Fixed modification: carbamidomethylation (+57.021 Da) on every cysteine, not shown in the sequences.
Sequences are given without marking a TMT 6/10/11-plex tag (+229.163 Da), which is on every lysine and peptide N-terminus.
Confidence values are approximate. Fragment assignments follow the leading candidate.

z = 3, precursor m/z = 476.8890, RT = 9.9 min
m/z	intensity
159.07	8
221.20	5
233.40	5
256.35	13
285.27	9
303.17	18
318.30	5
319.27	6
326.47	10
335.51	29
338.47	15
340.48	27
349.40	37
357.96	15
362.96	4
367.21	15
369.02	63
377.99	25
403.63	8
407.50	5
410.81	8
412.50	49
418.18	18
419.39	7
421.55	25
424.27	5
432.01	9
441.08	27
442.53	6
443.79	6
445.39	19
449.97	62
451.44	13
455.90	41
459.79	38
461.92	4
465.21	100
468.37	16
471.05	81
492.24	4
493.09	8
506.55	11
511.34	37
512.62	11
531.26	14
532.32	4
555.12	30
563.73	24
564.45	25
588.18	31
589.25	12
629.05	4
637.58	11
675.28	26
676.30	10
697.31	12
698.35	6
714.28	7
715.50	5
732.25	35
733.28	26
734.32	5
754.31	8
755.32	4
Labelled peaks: 471.05 (precursor-H2O 3+) | 449.97 (b7 2+) | 459.79 (y8 2+) | 349.40 (b4 2+) | 511.34 (b3) | 732.25 (y7) | 588.18 (y5) | 675.28 (y6) | 377.99 (b5 2+) | 421.55 (b6 2+) | 563.73 (b9 2+) | 303.17 (y2) | 418.18 (y3) | 367.21 (b1) | 338.47 (y6 2+) | 531.26 (y4) | 256.35 (b3 2+) | 589.25 (y5 isotope) | 697.31 (b4) | 637.58 (b10 2+) | 506.55 (b8 2+) | 676.30 (y6 isotope) | 754.31 (b5) | 159.07 (Imm-W) | 714.28 (y7-H2O) | 698.35 (b4 isotope) | 424.27 (b2) | 755.32 (b5 isotope) | 532.32 (y4 isotope)
Plausible peptides: {"HGSWGSGLDM[+15.9949]H": "high"}
Molecular formula: C58[13C]4H90N17[15N]O19S; Theoretical neutral mass: 1427.6455 Da; Explained intensity: 50%; Backbone bonds with an ion: 10 of 10; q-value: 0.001; Protein: Betaine--homocysteine S-methyltransferase 1 (Bhmt, O35490); Protein positions: 328-338; Taxon: Mus musculus; Precursor neutral mass: 1427.645 Da; Termini: one end was not made by the enzyme

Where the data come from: This sample is of Mus musculus origin. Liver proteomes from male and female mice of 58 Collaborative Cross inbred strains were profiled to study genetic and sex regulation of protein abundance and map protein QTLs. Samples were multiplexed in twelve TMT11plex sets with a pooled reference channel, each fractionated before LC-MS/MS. Recorded for this sample: material: liver; strain: Collaborative Cross inbred strains (mixed); mixed: 10 Collaborative Cross mice of both sexes plus pooled reference channel. The protease used was trypsin. Instrument: Orbitrap Fusion Lumos (fragmentation by CID). Fragments were measured at unit resolution, so match them within 0.5 m/z.